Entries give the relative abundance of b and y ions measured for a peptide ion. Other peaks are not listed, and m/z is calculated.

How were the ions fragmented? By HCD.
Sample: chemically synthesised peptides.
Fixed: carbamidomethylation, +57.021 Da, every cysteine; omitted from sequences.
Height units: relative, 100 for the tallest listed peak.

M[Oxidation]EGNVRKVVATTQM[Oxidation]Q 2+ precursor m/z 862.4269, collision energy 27
1. [147.076,14] y1
2. [277.085,10] b2
3. [294.112,100] y2
4. [334.107,3] b3
5. [422.170,25] y3
6. [448.150,5] b4
7. [523.218,28] y4
8. [547.218,7] b5
9. [550.798,1] b10++
10. [601.322,3] b11++
11. [624.266,23] y5
12. [638.856,1] y11++
13. [651.845,6] b12++
14. [695.303,29] y6
15. [703.319,8] b6
16. [715.875,34] b13++
17. [724.388,21] y13++
18. [788.909,3] y14++
19. [789.392,66] b14++
20. [794.371,18] y7
21. [831.414,15] b7
22. [893.440,4] y8
23. [930.483,29] b8
24. [1021.535,3] y9
25. [1029.551,50] b9
26. [1100.588,34] b10
27. [1177.636,6] y10
28. [1201.636,27] b11
29. [1276.704,2] y11
30. [1302.683,20] b12
31. [1430.742,34] b13
32. [1447.769,3] y13
33. [1576.811,1] y14

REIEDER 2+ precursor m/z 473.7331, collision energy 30
1. [175.119,17] y1
2. [286.151,5] b2
3. [304.162,100] y2
4. [399.235,2] b3
5. [419.188,2] y3
6. [528.278,6] b4
7. [643.305,88] b5
8. [661.315,4] y5
9. [772.347,8] b6
10. [790.358,6] y6

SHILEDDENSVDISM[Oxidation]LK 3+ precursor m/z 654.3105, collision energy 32
1. [147.113,19] y1
2. [225.098,55] b2
3. [260.197,12] y2
4. [338.182,49] b3
5. [405.685,2] b7++
6. [407.232,8] y3
7. [451.266,16] b4
8. [494.264,33] y4
9. [527.228,2] b9++
10. [570.744,9] b10++
11. [580.309,21] b5
12. [607.348,20] y5
13. [695.336,14] b6
14. [722.375,100] y6
15. [755.833,4] y13++
16. [810.363,30] b7
17. [812.375,5] y14++
18. [821.444,21] y7
19. [908.476,12] y8
20. [939.405,32] b8
21. [1022.519,6] y9
22. [1053.448,11] b9
23. [1140.480,7] b10
24. [1354.576,2] b12

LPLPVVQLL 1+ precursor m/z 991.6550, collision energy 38
1. [132.102,10] y1
2. [211.144,100] b2
3. [245.186,5] y2
4. [324.228,22] b3
5. [373.245,2] y3
6. [421.281,23] b4
7. [520.349,11] b5
8. [619.418,5] b6
9. [668.434,4] y6
10. [747.476,3] b7

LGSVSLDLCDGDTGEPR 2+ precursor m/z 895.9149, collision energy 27
1. [171.113,7] b2
2. [175.119,3] y1
3. [258.145,27] b3
4. [272.172,64] y2
5. [357.213,11] b4
6. [401.214,4] y3
7. [444.245,11] b5
8. [458.236,14] y4
9. [503.698,1] y9++
10. [557.329,6] b6
11. [559.283,35] y5
12. [617.754,1] y11++
13. [672.356,20] b7
14. [674.296,9] y12++
15. [674.310,9] y6
16. [717.812,6] y13++
17. [731.332,36] y7
18. [767.346,3] y14++
19. [785.440,5] b8
20. [810.862,3] y15++
21. [839.373,3] y16++
22. [846.359,36] y8
23. [945.471,2] b9
24. [1006.389,79] y9
25. [1060.498,5] b10
26. [1117.519,1] b11
27. [1119.474,56] y10
28. [1232.546,5] b12
29. [1234.500,100] y11
30. [1333.594,2] b13
31. [1347.584,39] y12
32. [1390.615,1] b14
33. [1434.617,78] y13
34. [1519.658,5] b15
35. [1533.685,3] y14
36. [1620.717,1] y15
37. [1677.738,1] y16

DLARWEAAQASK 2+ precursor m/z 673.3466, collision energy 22
1. [147.113,17] y1
2. [229.118,3] b2
3. [234.145,39] y2
4. [300.155,2] b3
5. [305.182,24] y3
6. [421.711,2] b7++
7. [433.241,11] y4
8. [456.257,6] b4
9. [457.230,8] b8++
10. [504.278,6] y5
11. [521.259,21] b9++
12. [523.773,2] y9++
13. [556.778,20] b10++
14. [559.291,6] y10++
15. [575.315,18] y6
16. [600.294,9] b11++
17. [615.833,100] y11++
18. [642.336,4] b5
19. [704.357,4] y7
20. [771.378,17] b6
21. [842.416,11] b7
22. [890.437,4] y8
23. [913.453,15] b8
24. [1041.511,23] b9
25. [1112.548,27] b10
26. [1199.580,20] b11

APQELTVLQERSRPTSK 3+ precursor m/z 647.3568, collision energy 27
1. [147.113,5] y1
2. [169.097,17] b2
3. [297.156,5] b3
4. [416.243,1] y7++
5. [426.198,10] b4
6. [432.245,1] y4
7. [539.282,7] b5
8. [544.794,4] y9++
9. [601.336,9] y10++
10. [640.330,1] b6
11. [650.870,14] y11++
12. [701.394,50] y12++
13. [754.913,1] b13++
14. [757.936,56] y13++
15. [822.457,88] y14++
16. [886.487,100] y15++
17. [935.013,8] y16++

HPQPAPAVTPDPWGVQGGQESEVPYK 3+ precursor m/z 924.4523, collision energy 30
1. [147.113,11] y1
2. [235.119,9] b2
3. [310.176,11] y2
4. [363.178,5] b3
5. [407.229,100] y3
6. [450.240,5] b9++
7. [506.297,13] y4
8. [531.267,9] b5
9. [604.807,5] b12++
10. [611.291,1] y11++
11. [635.340,2] y5
12. [697.846,2] b13++
13. [699.357,10] b7
14. [722.372,9] y6
15. [726.357,15] b14++
16. [775.891,2] b15++
17. [798.426,25] b8
18. [830.902,20] y15++
19. [851.415,6] y7
20. [899.473,44] b9
21. [936.942,3] y17++
22. [1036.495,9] y9
23. [1093.516,40] y10
24. [1111.553,32] b11
25. [1221.575,16] y11
26. [1320.643,5] y12
27. [1377.664,15] y13
28. [1394.685,8] b13
29. [1451.707,6] b14
30. [1550.775,6] b15
31. [1660.797,3] y15
32. [1678.834,2] b16

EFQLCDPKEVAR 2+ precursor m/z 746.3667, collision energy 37
1. [175.119,9] y1
2. [246.156,4] y2
3. [277.118,4] b2
4. [345.224,9] y3
5. [350.211,8] y6++
6. [405.177,10] b3
7. [407.725,1] y7++
8. [474.267,7] y4
9. [487.740,2] y8++
10. [518.261,1] b4
11. [544.282,2] y9++
12. [602.362,3] y5
13. [608.311,1] y10++
14. [681.845,1] y11++
15. [699.415,100] y6
16. [814.442,9] y7
17. [974.472,20] y8
18. [1087.556,15] y9
19. [1215.615,3] y10

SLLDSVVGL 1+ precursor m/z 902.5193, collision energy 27
1. [189.123,5] y2
2. [201.123,39] b2
3. [288.192,19] y3
4. [314.207,25] b3
5. [429.234,72] b4
6. [474.292,4] y5
7. [516.266,61] b5
8. [615.335,100] b6
9. [714.403,41] b7
10. [771.425,12] b8